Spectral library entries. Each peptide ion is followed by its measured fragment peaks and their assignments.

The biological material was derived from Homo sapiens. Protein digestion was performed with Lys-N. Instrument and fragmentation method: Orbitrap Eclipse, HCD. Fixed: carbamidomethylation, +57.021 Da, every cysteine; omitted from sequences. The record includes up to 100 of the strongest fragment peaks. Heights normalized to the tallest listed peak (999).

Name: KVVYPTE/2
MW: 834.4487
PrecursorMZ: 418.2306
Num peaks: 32
120.080 400
129.102 708
130.050 297 y1-H2O
136.076 386 immonium Y
148.060 730 y1
171.113 139 internal-PT-CO
181.094 74
183.149 245
191.390 73
199.108 141 internal-PT
229.017 127
229.047 141
231.097 142 y2-H2O
247.143 374
249.107 195 y2
259.093 147
261.123 92 internal-YP
263.137 97 internal-VY
309.229 159 b3-H2O
310.213 78 b3-NH3
321.701 153
327.239 145 b3
328.150 361 y3-H2O
338.711 102
346.160 280 y3
400.713 108
409.195 145
458.882 82
462.305 267 a4
490.300 999 b4
519.867 92
663.308 134
Certainty: 98%

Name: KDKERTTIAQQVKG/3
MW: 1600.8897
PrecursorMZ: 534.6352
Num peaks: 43
128.308 33
129.090 45
129.102 999
142.430 34
187.107 63 y2-NH3
200.099 29
204.133 377 y2
228.169 81 internal-VK
229.028 178
257.125 42 internal-QQ
275.129 41
391.553 68
472.786 54
486.774 72 b8^2
513.782 43 b9-NH3^2
514.286 43 b9-NH3^2 iso1
522.293 193 b9^2
523.285 100
528.961 192 p-NH3^3
529.287 207
530.803 61
537.805 44
577.811 70 b10-NH3^2
586.319 385 b10^2
594.836 227
628.340 71
630.352 56 y6
633.330 56
641.842 124 b11-NH3^2
642.346 135 b11-NH3^2 iso1
650.353 460 b11^2
677.370 43
679.888 144 y12^2
685.896 53
691.378 40 b12-NH3^2
699.889 142 b12^2
700.386 161 b12^2 iso1
737.401 279 y13^2
738.371 149
982.473 38
1043.565 96 b9
1171.626 130 b10
1299.702 47 b11
Certainty: 99%